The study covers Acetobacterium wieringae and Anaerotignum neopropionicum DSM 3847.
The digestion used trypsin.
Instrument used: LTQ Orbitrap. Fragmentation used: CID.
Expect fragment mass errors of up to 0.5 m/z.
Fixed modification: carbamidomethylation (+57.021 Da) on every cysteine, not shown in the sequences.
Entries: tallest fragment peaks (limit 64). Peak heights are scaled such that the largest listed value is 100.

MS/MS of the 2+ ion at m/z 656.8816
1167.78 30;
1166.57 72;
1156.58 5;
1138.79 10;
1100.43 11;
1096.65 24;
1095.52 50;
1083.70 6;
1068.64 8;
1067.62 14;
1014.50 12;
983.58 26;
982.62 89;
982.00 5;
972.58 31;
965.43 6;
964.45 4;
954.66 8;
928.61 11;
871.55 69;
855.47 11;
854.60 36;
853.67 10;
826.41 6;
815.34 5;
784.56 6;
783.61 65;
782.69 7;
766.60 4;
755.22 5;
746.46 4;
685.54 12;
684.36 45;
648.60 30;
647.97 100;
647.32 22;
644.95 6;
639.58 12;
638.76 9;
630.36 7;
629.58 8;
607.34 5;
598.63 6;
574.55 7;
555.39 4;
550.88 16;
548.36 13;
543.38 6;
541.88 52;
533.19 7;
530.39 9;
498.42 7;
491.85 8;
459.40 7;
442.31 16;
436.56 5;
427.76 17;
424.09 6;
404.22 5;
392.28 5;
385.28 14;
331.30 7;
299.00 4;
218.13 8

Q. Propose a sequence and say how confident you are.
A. RVEIGEVAQLAK, 0.99

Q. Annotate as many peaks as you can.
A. p-H2O^2+ 647.97, b9 982.62, b11 1166.57, b7 783.61, b10 1095.52, b6 684.36, b8 854.60, b9 M+1 983.58, b10 M+1 1096.65, b8^2+ 427.76, y4-NH3 442.31, a10 1067.62, b3 385.28, b10^2+ 548.36, b6 M+1 685.54, y9 928.61, b8 M+1 855.47, y11-H2O or a11 1138.79, y5 530.39, y2 218.13, b9^2+ 491.85, y6 629.58, a9 954.66, y4 459.40, b4 498.42, y3 331.30, b7 M+1 784.56, b9-NH3 965.43, y11 1156.58, b5 555.39, b9-H2O 964.45, b7-NH3 766.60

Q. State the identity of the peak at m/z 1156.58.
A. m/z 1156.58: y11, the last 11 residues (VEIGEVAQLAK), charge 1+.